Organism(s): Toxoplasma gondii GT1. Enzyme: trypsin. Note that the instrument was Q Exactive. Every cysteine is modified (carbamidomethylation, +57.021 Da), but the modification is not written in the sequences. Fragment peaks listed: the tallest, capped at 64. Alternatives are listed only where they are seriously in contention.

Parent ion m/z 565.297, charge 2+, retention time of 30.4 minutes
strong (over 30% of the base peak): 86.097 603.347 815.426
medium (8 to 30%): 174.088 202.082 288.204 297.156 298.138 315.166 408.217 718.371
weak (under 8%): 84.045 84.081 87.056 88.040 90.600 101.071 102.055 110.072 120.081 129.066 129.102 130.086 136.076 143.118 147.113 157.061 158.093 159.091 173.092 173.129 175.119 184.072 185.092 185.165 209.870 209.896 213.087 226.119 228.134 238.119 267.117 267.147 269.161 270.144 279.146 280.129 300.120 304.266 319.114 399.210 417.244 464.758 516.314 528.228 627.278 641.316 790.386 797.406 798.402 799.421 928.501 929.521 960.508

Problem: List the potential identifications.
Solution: NSLPDSVEIR
Confidence: 0.99

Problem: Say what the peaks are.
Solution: {"y1": 175.119, "y2": 288.204, "y3": 417.244, "y4": 516.314, "y5": 603.347, "y6": 718.371, "y7": 815.426, "y7^2+": 408.217, "y8": 928.501, "y8^2+": 464.758, "b2": 202.082, "b3": 315.166, "y1-NH3": 158.093, "y7-NH3": 798.402, "y7-H2O^2+": 399.210, "b2-H2O": 184.072, "b3-H2O": 297.156, "b3-NH3": 298.138, "a1": 87.056, "a2": 174.088, "int(PD-CO)": 185.092, "int(PD)": 213.087, "int(PDS)": 300.120, "int(PDSVE)": 528.228, "int(PDSVEI)": 641.316, "imm E-H2O": 84.045, "imm L/I": 86.097, "imm D": 88.040, "imm E": 102.055}

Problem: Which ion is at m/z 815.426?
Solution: The identity of the m/z 815.426 peak is y7: the last 7 residues (PDSVEIR), charge 1+.

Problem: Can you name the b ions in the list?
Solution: b2 and b3.